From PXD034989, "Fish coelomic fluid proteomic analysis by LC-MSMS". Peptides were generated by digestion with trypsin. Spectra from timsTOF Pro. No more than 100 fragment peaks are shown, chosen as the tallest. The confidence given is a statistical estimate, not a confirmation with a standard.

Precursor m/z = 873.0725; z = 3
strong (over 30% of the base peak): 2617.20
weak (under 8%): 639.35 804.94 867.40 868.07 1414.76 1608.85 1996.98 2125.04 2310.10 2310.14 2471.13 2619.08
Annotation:
639.35: y12++
1414.76: y13 +H
1608.85: y15 +GH
804.94: y15++
2125.04: y20
2310.10: y22 +GQ
867.40: precursor-NH3+++
2617.20: precursor
Possible sequences: {"FC[Carbamidomethyl]GQENSADGHHPGNRPLLSPGNR": "possible"}
Neutral mass: 2616.196 Da